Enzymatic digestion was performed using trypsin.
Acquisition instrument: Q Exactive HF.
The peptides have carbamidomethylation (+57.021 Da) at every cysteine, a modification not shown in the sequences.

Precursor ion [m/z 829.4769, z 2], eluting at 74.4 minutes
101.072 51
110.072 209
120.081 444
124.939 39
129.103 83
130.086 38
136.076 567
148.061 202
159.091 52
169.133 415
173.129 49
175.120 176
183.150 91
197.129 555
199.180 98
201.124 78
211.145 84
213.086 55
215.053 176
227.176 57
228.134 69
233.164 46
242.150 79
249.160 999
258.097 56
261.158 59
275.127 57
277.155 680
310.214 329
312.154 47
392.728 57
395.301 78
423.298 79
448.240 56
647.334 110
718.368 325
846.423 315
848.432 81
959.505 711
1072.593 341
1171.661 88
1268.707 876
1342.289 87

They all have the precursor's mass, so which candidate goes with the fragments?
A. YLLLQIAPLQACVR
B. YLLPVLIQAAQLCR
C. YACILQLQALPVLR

B (YLLPVLIQAAQLCR). In terms of matched b and y ions, the counts are 3 for A, 10 for B and 1 for C.

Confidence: 99%
Assigned peaks:
101.072  immonium Q
136.076  immonium Y
169.133  int. PV-CO
175.120  y1+
183.150  int. LP-CO
197.129  int. PV
199.180  int. LL-CO
211.145  int. LP
227.176  int. LL
242.150  int. IQ
249.160  a2+
277.155  b2+
310.214  int. LPV
423.298  int. LLPV
448.240  y3+
647.334  y5+
718.368  y6+
846.423  y7+
959.505  y8+
1072.593  y9+
1171.661  y10+
1268.707  y11+